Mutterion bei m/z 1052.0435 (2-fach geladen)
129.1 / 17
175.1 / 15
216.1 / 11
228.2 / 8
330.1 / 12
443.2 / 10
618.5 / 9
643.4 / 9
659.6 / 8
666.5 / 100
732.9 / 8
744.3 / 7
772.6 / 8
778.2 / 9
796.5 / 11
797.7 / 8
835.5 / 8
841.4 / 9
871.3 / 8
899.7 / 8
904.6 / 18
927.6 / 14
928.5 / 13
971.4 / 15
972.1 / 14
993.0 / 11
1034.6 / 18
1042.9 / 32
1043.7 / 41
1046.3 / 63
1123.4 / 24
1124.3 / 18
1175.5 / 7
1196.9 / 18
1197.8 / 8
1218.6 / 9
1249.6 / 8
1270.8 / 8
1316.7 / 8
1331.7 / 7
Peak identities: 175.1: y1, 643.4: y5, 666.5: y12^2+, 216.1: b2, 330.1: b3, 443.2: b4, 841.4: b8-H2O, 744.3: a7, 772.6: y6 or b7, 1042.9: p-H2O^2+
Matches:
1. SQNIITDSSSLNAEAIRQR | 0.90
Modified residues: none
Chemical formula: C85H147N29O33
Mass error: +0.4 ppm
Explained intensity: 33%
Bonds covered: 6 of 18
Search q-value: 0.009
Protein match: Spectrin beta chain, non-erythrocytic 1 (Sptbn1, Q62261)
Residues: 1548-1566
Residues whose order the peaks leave open: S1-Q2, I5-D7, S8-E14, A15-Q18

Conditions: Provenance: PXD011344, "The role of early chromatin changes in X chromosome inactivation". Origin (species): Mus musculus. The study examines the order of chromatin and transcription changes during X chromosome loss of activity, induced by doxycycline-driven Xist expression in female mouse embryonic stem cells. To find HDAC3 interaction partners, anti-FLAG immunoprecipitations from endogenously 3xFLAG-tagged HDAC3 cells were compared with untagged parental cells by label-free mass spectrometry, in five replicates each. Experimental condition: strain: TX1072 female embryonic stem cell line or derived clone; material: embryonic stem cell nuclear extract; extract: anti-FLAG immunoprecipitation, on-bead digest. The proteins were cleaved with trypsin. For these measurements the instrument was Orbitrap Fusion and fragmentation was done by HCD. The fragment scans are low resolution (about ±0.5 m/z).